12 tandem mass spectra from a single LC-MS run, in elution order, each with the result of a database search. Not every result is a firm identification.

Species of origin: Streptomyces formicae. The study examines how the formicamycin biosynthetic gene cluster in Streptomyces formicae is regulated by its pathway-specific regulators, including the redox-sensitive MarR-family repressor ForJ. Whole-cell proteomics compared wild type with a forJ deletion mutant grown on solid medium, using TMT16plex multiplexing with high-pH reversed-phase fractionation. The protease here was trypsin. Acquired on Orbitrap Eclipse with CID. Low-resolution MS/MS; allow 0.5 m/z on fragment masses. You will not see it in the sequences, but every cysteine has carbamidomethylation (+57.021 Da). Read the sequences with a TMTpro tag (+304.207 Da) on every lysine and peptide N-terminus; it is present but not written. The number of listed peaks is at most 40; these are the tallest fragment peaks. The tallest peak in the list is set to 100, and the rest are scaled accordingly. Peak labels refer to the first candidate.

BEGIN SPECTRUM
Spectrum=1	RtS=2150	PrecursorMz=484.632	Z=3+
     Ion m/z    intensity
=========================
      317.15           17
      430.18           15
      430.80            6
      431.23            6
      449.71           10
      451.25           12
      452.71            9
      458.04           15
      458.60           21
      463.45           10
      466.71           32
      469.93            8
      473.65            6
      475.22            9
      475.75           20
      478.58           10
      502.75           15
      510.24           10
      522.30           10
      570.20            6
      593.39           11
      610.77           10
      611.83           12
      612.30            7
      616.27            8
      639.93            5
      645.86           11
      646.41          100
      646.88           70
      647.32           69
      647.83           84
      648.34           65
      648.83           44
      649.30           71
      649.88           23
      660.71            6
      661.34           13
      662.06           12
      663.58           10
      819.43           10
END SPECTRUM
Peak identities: 317.15: b3++; 430.18: b5++; 451.25: y1; 593.39: y3; 819.43: y5; 522.30: y2; 616.27: b3-NH3
Proposed peptide: TARPEAAK
Match probability: 55%
Other candidates: none found

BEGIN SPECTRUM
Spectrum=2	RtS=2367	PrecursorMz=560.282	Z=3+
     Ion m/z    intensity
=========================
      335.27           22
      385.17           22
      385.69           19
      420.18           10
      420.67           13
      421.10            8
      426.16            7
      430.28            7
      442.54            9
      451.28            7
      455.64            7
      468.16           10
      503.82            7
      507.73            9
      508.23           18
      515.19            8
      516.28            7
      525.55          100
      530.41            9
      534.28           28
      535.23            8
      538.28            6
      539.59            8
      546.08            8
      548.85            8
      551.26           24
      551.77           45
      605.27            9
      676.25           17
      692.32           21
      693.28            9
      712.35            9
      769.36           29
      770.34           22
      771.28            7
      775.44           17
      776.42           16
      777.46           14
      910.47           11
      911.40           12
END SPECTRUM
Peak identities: nothing assigned
Proposed peptide: not identified

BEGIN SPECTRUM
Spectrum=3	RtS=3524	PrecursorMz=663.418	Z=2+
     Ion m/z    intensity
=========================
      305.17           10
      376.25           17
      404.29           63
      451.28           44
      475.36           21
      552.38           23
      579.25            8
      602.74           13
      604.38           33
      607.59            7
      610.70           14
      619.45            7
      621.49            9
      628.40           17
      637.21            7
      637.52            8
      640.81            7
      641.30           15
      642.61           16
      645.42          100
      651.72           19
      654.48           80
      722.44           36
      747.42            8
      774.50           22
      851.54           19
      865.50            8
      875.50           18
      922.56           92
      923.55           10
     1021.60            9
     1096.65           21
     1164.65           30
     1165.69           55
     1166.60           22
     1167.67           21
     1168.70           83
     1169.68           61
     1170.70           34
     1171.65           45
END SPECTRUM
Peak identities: 922.56: y6; 654.48: precursor-H2O++; 404.29: b1; 451.28: y1; 722.44: y4; 604.38: b3; 552.38: y2; 774.50: b5; 475.36: b2; 851.54: y5; 875.50: b6; 376.25: a1; 923.55: y6 isotope
Proposed peptide: VAEGLTK
Match probability: 80%
Other candidates: none found

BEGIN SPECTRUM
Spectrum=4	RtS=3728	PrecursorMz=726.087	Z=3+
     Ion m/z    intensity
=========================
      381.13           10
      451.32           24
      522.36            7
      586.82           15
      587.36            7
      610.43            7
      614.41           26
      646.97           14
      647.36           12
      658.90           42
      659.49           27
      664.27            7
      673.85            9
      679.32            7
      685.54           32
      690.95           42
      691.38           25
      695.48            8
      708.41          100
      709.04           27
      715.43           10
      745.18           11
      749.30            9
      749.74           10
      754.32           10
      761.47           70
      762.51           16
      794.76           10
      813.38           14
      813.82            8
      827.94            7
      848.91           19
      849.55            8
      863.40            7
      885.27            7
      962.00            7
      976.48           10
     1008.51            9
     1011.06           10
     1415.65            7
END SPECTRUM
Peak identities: 708.41: b12++; 761.47: y5; 658.90: b11++; 614.41: b10-H2O++; 451.32: y1; 762.51: y5 isotope; 647.36: y4-NH3; 976.48: b7; 381.13: y5++; 664.27: y4; 522.36: y2; 1415.65: b12
Proposed peptide: EAVTAAEPTAAVPAAAK
Match probability: 90%
Other candidates: none found
Source protein: DUF2344 domain-containing protein (KY5_2716c, A0A291Q8I3); Residues: 242-258; Order taken from the database: E1-E7, P8-A11

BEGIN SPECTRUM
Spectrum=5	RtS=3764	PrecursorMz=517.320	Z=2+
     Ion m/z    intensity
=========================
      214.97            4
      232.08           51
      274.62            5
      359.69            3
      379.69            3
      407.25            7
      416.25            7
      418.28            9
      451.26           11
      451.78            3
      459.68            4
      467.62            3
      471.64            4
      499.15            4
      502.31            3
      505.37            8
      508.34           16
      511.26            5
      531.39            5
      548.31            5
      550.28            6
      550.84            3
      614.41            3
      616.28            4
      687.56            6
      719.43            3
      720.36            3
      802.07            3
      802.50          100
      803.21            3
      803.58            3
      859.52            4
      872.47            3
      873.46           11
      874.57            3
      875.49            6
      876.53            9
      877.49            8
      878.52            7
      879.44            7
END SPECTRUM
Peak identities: 802.50: b5; 232.08: y2; 508.34: precursor-H2O++; 418.28: b1; 687.56: b4; 531.39: b2; 859.52: b6; 616.28: y6
Proposed peptide: LLGVDGR
Match probability: 60%
Other candidates: none found

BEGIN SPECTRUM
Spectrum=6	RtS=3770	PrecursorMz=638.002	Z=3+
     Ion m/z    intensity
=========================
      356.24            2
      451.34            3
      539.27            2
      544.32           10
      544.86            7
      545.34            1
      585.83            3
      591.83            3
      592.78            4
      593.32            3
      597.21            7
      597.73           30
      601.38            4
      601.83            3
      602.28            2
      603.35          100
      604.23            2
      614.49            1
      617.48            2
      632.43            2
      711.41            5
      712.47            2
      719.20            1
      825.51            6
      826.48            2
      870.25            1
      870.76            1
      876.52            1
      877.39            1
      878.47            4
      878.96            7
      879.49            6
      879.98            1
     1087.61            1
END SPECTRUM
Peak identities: nothing assigned
Proposed peptide: none found

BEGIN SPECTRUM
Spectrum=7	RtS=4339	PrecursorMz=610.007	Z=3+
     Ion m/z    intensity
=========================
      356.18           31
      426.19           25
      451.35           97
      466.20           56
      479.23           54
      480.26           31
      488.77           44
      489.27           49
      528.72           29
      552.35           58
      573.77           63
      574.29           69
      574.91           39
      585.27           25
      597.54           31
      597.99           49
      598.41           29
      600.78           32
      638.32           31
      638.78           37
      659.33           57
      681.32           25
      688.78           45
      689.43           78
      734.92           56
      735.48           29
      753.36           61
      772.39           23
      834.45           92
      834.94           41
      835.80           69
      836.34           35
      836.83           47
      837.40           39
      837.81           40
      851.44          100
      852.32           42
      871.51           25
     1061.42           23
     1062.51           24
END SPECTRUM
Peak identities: 659.33: y6; 734.92: b10++; 479.23: b5++; 489.27: y4; 528.72: b6++; 585.27: b7++ or y5-NH3; 871.51: y8; 772.39: y7
Proposed peptide: RFYGEVLGLEQGR
Match probability: 80%
Other candidates: none found

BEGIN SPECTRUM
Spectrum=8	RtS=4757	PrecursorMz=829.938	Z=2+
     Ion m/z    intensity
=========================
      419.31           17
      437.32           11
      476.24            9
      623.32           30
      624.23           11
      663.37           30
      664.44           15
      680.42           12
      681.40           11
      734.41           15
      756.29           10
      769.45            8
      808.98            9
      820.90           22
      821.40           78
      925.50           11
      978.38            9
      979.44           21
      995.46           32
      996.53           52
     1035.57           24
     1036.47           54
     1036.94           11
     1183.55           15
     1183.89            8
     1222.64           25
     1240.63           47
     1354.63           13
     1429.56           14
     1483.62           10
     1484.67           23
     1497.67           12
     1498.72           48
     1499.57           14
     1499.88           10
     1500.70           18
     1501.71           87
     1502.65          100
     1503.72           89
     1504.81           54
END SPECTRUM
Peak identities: nothing assigned
Proposed peptide: not identified

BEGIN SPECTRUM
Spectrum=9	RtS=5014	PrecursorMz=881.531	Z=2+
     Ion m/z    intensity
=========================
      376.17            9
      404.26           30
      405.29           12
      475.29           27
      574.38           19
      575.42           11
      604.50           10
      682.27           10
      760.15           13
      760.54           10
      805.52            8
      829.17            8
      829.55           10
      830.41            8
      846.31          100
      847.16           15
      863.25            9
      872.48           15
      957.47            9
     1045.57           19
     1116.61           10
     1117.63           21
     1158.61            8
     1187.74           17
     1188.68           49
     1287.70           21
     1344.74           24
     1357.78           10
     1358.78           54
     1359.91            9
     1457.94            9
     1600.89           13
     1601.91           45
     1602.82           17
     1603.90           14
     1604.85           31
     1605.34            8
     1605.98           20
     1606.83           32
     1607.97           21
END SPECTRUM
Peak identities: nothing assigned
Proposed peptide: no reliable match

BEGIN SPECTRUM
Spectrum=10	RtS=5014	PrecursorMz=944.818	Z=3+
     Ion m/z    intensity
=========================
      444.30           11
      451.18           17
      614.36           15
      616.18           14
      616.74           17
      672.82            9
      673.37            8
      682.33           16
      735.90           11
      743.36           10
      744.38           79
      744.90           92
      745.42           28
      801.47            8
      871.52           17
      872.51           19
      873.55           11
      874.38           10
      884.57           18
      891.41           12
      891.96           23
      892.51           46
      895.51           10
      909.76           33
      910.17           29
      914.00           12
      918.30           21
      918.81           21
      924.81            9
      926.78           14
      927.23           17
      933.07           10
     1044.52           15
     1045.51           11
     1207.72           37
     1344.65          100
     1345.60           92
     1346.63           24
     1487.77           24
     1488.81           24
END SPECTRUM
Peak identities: nothing assigned
Proposed peptide: no reliable match

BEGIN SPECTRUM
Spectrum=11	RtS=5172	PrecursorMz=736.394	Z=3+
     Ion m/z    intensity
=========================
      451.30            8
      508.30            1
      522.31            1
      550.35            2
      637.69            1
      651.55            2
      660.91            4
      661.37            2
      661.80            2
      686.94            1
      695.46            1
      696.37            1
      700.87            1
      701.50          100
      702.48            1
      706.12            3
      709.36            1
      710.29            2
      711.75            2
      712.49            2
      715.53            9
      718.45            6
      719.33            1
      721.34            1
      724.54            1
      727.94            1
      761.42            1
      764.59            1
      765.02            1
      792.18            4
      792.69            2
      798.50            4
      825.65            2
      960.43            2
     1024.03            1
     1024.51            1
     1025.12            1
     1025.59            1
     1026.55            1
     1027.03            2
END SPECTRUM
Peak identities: nothing assigned
Proposed peptide: no peptide assigned

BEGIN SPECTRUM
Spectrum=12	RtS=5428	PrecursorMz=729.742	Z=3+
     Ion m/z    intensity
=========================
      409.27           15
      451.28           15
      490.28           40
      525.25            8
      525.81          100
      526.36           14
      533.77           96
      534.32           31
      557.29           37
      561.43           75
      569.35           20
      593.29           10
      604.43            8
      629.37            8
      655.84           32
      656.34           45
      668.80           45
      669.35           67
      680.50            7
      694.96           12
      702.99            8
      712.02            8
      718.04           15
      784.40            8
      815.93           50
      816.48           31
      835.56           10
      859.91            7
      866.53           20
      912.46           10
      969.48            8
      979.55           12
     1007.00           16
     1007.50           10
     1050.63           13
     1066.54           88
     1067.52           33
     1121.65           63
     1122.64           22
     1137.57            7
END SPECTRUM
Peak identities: nothing assigned
Proposed peptide: no reliable match